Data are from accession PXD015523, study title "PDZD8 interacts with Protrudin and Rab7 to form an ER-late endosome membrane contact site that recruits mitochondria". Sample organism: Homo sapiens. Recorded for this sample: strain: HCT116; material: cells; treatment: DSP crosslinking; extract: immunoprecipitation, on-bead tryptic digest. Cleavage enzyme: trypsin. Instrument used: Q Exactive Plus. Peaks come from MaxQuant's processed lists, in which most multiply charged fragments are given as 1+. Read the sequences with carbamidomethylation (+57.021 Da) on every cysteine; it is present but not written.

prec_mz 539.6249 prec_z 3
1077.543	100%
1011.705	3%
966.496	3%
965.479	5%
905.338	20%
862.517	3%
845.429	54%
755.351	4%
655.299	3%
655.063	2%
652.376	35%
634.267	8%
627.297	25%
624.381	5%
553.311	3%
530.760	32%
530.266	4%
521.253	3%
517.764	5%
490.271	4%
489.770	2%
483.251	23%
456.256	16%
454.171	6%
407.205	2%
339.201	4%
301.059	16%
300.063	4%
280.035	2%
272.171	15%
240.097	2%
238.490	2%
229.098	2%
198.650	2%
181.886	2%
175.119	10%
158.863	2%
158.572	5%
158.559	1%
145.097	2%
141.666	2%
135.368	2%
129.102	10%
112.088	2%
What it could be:
* RGLEPVPIQHNGGSR, probable, 90%
Mods: none
Molecular formula: C68H113N25O21
Calculated mass: 1615.8543 Da
Share of listed intensity explained: 30%
Bond coverage: 6 of 14
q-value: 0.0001
Protein: Isoform 2 of BRCA2 and CDKN1A-interacting protein (BCCIP, Q9P287-2)
Residues: 273-287
Observed mass: 1615.853 Da
Residues the ladder does not order: R1-E4, P7-I8, H10-S14
Marked peaks:
1077.543	100% <?>
1011.705	3% <?>
966.496	3% <?>
965.479	5% <y(9)+>
905.338	20% <?>
862.517	3% <b(8)+>
845.429	54% <?>
755.351	4% <y(7)+>
655.299	3% <?>
655.063	2% <?>
652.376	35% <b(6)+>
634.267	8% <?>
627.297	25% <y(6)+>
624.381	5% <a(6)+>
553.311	3% <b(5)+>
530.760	32% <?>
530.266	4% <?>
521.253	3% <?>
517.764	5% <?>
490.271	4% <?>
489.770	2% <?>
483.251	23% <y(9)++>
456.256	16% <b(4)+>
454.171	6% <?>
407.205	2% <?>
339.201	4% <internal PIQ>
301.059	16% <?>
300.063	4% <?>
280.035	2% <?>
272.171	15% <?>
240.097	2% <?>
238.490	2% <?>
229.098	2% <?>
198.650	2% <?>
181.886	2% <?>
175.119	10% <y(1)+>
158.863	2% <?>
158.572	5% <?>
158.559	1% <?>
145.097	2% <?>
141.666	2% <?>
135.368	2% <?>
129.102	10% <?>
112.088	2% <R-NH3 immonium>